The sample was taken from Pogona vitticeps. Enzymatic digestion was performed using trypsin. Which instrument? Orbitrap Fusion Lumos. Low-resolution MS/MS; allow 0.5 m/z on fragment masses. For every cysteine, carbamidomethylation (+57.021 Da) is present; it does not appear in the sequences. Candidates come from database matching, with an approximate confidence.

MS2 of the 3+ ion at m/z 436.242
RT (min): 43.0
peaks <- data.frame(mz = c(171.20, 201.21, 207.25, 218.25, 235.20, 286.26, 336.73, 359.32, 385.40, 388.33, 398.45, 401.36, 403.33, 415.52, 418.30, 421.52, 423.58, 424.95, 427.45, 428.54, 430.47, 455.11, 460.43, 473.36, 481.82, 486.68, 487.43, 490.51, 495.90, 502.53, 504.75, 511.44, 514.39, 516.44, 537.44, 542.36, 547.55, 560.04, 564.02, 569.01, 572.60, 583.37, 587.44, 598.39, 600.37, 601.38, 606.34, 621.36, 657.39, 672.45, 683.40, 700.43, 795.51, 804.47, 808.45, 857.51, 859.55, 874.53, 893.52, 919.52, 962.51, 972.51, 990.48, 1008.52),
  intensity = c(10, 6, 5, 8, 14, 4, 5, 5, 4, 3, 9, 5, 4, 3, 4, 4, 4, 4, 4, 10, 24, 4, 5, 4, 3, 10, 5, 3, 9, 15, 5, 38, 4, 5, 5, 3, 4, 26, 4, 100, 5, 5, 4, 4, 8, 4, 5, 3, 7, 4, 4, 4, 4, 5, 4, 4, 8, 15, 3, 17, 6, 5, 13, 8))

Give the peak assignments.
b2 = 171.20; y2 = 218.25; b3 = 286.26; y4 = 403.33; prec-H2O+++ = 430.47; y9++ = 511.44; y5 = 516.44; y10-H2O++ = 560.04; y10++ = 569.01; y6 = 672.45; y8 = 874.53

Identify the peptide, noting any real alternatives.
1. GLDFSDRIGKAK | 99%